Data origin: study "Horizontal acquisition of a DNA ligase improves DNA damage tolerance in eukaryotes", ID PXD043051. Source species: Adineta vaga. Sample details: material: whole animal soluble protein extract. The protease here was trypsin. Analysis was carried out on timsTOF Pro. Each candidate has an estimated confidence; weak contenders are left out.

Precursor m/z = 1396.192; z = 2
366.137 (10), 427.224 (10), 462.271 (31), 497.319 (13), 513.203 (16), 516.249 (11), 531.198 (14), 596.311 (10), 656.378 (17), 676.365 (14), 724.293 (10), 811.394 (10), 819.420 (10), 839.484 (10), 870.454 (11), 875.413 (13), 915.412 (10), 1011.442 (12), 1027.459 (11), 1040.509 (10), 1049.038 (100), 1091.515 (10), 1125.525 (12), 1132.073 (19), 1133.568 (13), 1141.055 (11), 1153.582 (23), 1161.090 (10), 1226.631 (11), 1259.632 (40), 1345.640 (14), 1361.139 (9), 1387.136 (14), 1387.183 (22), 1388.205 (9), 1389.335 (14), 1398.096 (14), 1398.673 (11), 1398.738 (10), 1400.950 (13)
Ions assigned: 462.271 = y4, 811.394 = y7 +SFD, 1040.509 = y10 +ASA, 1153.582 = y11 +L, 1132.073 = y22^2, 1259.632 = y25^2 +PTG, 915.412 = b9, 1011.442 = b10-H2O, 1387.183 = p-H2O^2
Suggested sequence: WSPTGPGTMNPNATLLLASASFDSTVR (probable, 90%)
Mods: none | Calculated mass: 2790.3647 Da | Share of listed intensity explained: 28% | Bond coverage: 7 of 26 | Measured neutral mass: 2790.369 Da | Residues the ladder does not order: W1-S2, P3-G5, P6-M9, N10-L16, A18-A20, S21-D23, S24-R27